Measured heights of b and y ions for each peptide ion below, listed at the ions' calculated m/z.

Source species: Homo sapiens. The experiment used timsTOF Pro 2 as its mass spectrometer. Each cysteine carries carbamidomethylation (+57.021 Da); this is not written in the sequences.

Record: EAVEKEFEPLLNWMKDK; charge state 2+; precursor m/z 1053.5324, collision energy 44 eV
* 390.235 | 17.8 (y3)
* 429.198 | 35.6 (b4)
* 521.275 | 94.5 (y4)
* 557.293 | 15.1 (b5)
* 686.336 | 53.4 (b6)
* 707.354 | 13.7 (y5)
* 833.404 | 100.0 (b7)
* 934.482 | 16.4 (y7)
* 962.447 | 65.8 (b8)
* 1047.566 | 15.1 (y8)
* 1144.618 | 43.8 (y9)
* 1273.661 | 15.1 (y10)
* 1399.710 | 31.5 (b12)
* 1420.729 | 78.1 (y11)
* 1549.772 | 53.4 (y12)
* 1677.867 | 15.1 (y13)

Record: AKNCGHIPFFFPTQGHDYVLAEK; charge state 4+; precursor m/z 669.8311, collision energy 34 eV
* 334.650 | 58.4 (b6++)
* 347.193 | 41.6 (y3)
* 460.277 | 85.2 (y4)
* 559.345 | 39.6 (y5)
* 580.291 | 63.4 (y10++)
* 668.293 | 11.9 (b6)
* 679.341 | 80.2 (y12++)
* 752.875 | 23.8 (y13++)
* 781.377 | 31.7 (b7)
* 826.409 | 56.4 (y14++)
* 878.430 | 23.8 (b8)
* 948.470 | 24.8 (y16++)
* 1031.516 | 62.4 (y9)
* 1059.486 | 100.0 (b18++)
* 1357.675 | 43.6 (y12)

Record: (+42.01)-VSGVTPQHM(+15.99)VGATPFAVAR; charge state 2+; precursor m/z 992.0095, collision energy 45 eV
* 229.118 | 38.3 (b2)
* 246.156 | 29.2 (y2)
* 286.140 | 18.3 (b3)
* 345.224 | 39.2 (y3)
* 385.208 | 100.0 (b4)
* 416.262 | 39.2 (y4)
* 1400.710 | 8.3 (y13)
* 1567.757 | 8.3 (b15)
* 1598.811 | 19.2 (y15)

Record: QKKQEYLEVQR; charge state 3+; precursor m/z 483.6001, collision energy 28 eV
* 402.246 | 30.3 (y3)
* 531.289 | 100.0 (y4)
* 644.373 | 29.0 (y5)
* 807.436 | 51.3 (y6)
* 936.479 | 60.5 (y7)
* 1064.537 | 27.6 (y8)

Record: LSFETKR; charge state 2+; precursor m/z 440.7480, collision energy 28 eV
* 201.123 | 28.6 (b2)
* 303.214 | 29.1 (y2)
* 348.192 | 12.9 (b3)
* 404.262 | 65.2 (y3)
* 533.304 | 47.6 (y4)
* 680.373 | 40.0 (y5)
* 706.377 | 5.2 (b6)
* 767.405 | 100.0 (y6)

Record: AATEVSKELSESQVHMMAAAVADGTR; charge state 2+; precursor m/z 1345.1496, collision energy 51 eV
* 333.188 | 61.4 (y3)
* 519.252 | 100.0 (y5)
* 689.358 | 63.1 (y7)
* 760.395 | 17.5 (y8)
* 831.432 | 19.3 (y9)
* 1544.731 | 22.8 (y15)

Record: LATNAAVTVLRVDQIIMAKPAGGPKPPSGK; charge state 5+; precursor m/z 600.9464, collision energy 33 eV
* 485.272 | 18.2 (y5)
* 496.780 | 58.2 (y11++)
* 596.346 | 23.6 (y13++)
* 767.441 | 100.0 (y8)
* 895.500 | 20.0 (y10)
* 992.552 | 23.6 (y11)
* 1322.725 | 23.6 (y14)

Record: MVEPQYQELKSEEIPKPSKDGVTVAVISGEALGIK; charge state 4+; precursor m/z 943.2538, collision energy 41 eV
* 231.116 | 21.6 (b2)
* 317.218 | 25.9 (y3)
* 360.159 | 54.3 (b3)
* 430.302 | 46.6 (y4)
* 501.340 | 8.6 (y5)
* 578.850 | 37.9 (y12++)
* 585.270 | 31.9 (b5)
* 629.374 | 25.9 (y13++)
* 630.382 | 25.0 (y6)
* 667.326 | 10.3 (b11++)
* 687.404 | 71.5 (y7)
* 748.333 | 33.6 (b6)
* 774.436 | 62.1 (y8)
* 852.911 | 23.3 (b14++)
* 876.392 | 48.3 (b7)
* 887.520 | 100.0 (y9)
* 965.485 | 20.7 (b16++)
* 985.070 | 8.6 (y20++)
* 986.588 | 69.8 (y10)
* 1033.596 | 80.2 (y21++)
* 1057.625 | 38.8 (y11)
* 1118.519 | 18.1 (b9)
* 1154.660 | 46.6 (y23++)
* 1156.694 | 19.0 (y12)
* 1179.088 | 35.4 (b20++)
* 1246.614 | 22.4 (b10)
* 1257.133 | 26.7 (b22++)
* 1257.741 | 19.8 (y13)
* 1262.697 | 20.7 (y25++)
* 1307.657 | 61.2 (b23++)
* 1333.646 | 8.6 (b11)
* 1413.831 | 31.0 (y15)
* 1442.244 | 8.6 (b26++)
* 1447.808 | 20.7 (y28++)

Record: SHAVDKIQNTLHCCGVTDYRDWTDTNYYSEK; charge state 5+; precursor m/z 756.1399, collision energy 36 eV
* 225.098 | 45.2 (b2)
* 363.187 | 100.0 (y3)
* 510.231 | 30.1 (b5)
* 526.251 | 48.4 (y4)
* 547.783 | 44.1 (b10++)
* 638.326 | 45.2 (b6)
* 751.410 | 24.7 (b7)
* 870.879 | 37.6 (y13++)
* 1056.961 | 23.7 (y17++)
* 1216.992 | 10.8 (y19++)

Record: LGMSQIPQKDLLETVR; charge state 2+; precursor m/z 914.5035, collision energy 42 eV
* 302.153 | 17.9 (b3)
* 375.235 | 49.2 (y3)
* 389.185 | 79.1 (b4)
* 517.244 | 70.2 (b5)
* 617.362 | 37.3 (y5)
* 630.328 | 16.4 (b6)
* 730.446 | 32.8 (y6)
* 845.473 | 76.1 (y7)
* 973.568 | 16.4 (y8)
* 983.534 | 14.9 (b9)
* 1101.626 | 29.9 (y9)
* 1198.679 | 100.0 (y10)
* 1311.763 | 16.4 (y11)
* 1324.729 | 29.9 (b12)

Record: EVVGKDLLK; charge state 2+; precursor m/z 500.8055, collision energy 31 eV
* 373.281 | 11.9 (y3)
* 488.308 | 100.0 (y4)
* 513.303 | 13.1 (b5)
* 616.403 | 92.9 (y5)
* 673.424 | 29.8 (y6)
* 772.493 | 16.7 (y7)

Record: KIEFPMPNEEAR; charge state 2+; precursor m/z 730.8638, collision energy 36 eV
* 242.186 | 25.0 (b2)
* 246.156 | 45.3 (y2)
* 371.229 | 60.9 (b3)
* 375.199 | 8.6 (y3)
* 518.297 | 28.1 (b4)
* 615.350 | 8.6 (b5)
* 715.337 | 17.2 (y6)
* 746.391 | 8.6 (b6)
* 846.377 | 52.3 (y7)
* 943.430 | 100.0 (y8)
* 957.486 | 19.5 (b8)
* 1090.499 | 85.9 (y9)
* 1219.541 | 67.2 (y10)
* 1332.625 | 63.3 (y11)

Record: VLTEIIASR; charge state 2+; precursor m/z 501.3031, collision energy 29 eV
* 262.151 | 7.4 (y2)
* 314.207 | 6.9 (b3)
* 333.188 | 70.4 (y3)
* 443.250 | 34.9 (b4)
* 446.272 | 54.8 (y4)
* 556.334 | 5.6 (b5)
* 559.356 | 82.5 (y5)
* 688.399 | 51.1 (y6)
* 789.446 | 100.0 (y7)
* 902.531 | 19.8 (y8)